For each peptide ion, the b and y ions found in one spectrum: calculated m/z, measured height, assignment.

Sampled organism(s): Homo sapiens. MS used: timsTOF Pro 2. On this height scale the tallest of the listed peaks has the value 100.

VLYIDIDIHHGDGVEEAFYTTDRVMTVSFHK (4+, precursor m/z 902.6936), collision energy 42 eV
284.172 [31] (y(2))
376.223 [37] (b(3))
431.240 [31] (y(3))
489.307 [49] (b(4))
604.334 [8] (b(5))
832.445 [20] (b(7))
866.430 [43] (y(14)(2+))
903.439 [100] (b(16)(2+))
938.957 [45] (b(17)(2+))
1080.525 [37] (y(18)(2+))
1195.060 [39] (y(21)(2+))
1195.071 [5] (b(21)(2+))
1219.647 [32] (b(10))
1263.590 [43] (y(22)(2+))

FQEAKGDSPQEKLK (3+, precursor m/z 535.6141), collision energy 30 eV
276.134 [90] (b(2))
388.292 [39] (y(3))
405.177 [47] (b(3))
415.243 [74] (y(7)(2+))
480.725 [65] (b(9)(2+))
517.334 [32] (y(4))
565.314 [66] (y(10)(2+))
600.833 [50] (y(11)(2+))
604.309 [25] (b(5))
645.393 [33] (y(5))
661.330 [33] (b(6))
665.354 [100] (y(12)(2+))
729.383 [77] (y(13)(2+))
729.865 [56] (b(13)(2+))
742.446 [21] (y(6))
776.357 [84] (b(7))
829.478 [32] (y(7))
863.389 [40] (b(8))
944.505 [65] (y(8))
1001.526 [36] (y(9))

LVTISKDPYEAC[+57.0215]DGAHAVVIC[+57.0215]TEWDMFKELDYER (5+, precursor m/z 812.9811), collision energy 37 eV
213.160 [91] (b(2))
314.207 [79] (b(3))
427.292 [40] (b(4))
467.225 [63] (y(3))
514.324 [8] (b(5))
550.275 [97] (y(8)(2+))
573.806 [66] (b(10)(2+))
582.252 [23] (y(4))
615.795 [55] (y(9)(2+))
642.419 [42] (b(6))
673.308 [69] (y(10)(2+))
757.445 [47] (b(7))
766.348 [55] (y(11)(2+))
824.378 [31] (y(6))
830.869 [57] (y(12)(2+))
854.498 [52] (b(8))
881.393 [91] (y(13)(2+))
952.473 [25] (y(7))
961.408 [58] (y(14)(2+))
964.465 [71] (b(18)(2+))
1013.999 [68] (b(19)(2+))
1017.950 [57] (y(15)(2+))
1067.485 [53] (y(16)(2+))
1099.542 [70] (y(8))
1117.019 [64] (y(17)(2+))
1146.604 [35] (b(10))
1152.537 [71] (y(18)(2+))
1230.582 [16] (y(9))
1265.601 [100] (b(23)(2+))
1377.672 [8] (b(12))

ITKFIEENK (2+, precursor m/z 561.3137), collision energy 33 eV
390.198 [63] (y(3))
490.302 [100] (b(4))
519.241 [36] (y(4))
603.386 [44] (b(5))
632.325 [45] (y(5))
732.429 [29] (b(6))
861.472 [53] (b(7))
975.515 [9] (b(8))

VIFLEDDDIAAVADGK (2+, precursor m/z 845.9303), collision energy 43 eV
213.160 [100] (b(2))
360.228 [73] (b(3))
390.198 [77] (y(4))
489.267 [45] (y(5))
560.304 [47] (y(6))
631.341 [46] (y(7))
744.425 [70] (y(8))
859.452 [35] (y(9))
974.479 [44] (y(10))
1060.520 [38] (b(9))
1089.506 [46] (y(11))
1218.548 [38] (y(12))
1331.633 [31] (y(13))
1478.701 [43] (y(14))

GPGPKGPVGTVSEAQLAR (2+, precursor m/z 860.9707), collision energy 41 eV
309.156 [100] (b(4))
437.251 [49] (b(5))
558.336 [67] (y(5))
1031.548 [78] (y(10))
1163.605 [26] (b(13))
1284.691 [66] (y(13))
1546.822 [54] (b(17))